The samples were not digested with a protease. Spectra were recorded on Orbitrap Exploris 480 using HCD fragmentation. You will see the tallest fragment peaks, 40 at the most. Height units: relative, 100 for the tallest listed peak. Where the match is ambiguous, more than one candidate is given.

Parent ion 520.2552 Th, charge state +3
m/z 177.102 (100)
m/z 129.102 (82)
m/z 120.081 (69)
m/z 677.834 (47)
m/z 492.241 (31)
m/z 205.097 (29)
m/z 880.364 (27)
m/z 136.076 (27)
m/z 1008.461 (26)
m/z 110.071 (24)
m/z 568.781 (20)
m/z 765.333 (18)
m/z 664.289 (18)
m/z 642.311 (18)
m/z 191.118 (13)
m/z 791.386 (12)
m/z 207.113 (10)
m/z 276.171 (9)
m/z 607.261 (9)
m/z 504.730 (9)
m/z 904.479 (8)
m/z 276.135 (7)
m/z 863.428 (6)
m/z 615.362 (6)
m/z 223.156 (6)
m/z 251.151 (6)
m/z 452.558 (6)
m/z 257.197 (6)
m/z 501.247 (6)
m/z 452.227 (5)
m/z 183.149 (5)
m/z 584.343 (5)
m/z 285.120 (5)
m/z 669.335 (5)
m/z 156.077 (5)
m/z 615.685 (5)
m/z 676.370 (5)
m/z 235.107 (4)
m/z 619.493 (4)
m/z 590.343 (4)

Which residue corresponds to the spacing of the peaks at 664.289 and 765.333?
The gap amounts to 101.044; the matching residue is threonine (T) at residue mass 101.048.

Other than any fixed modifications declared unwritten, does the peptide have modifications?
No, none to report.

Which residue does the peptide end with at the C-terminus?
Serine (S)

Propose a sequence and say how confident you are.
GFAFKKDTGDTRES, probability 0.99

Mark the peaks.
a2 177.102
Imm-F 120.081
y12²⁺ 677.834
y4 492.241
b2 205.097
y8 880.364
y9 1008.461
y10²⁺ 568.781
y7 765.333
y6 664.289
y11²⁺ 642.311
internal-FK 276.171
y9²⁺ 504.730
b3 276.135
y12³⁺ iso1 452.558
internal-KK 257.197
y13³⁺ 501.247
y12³⁺ 452.227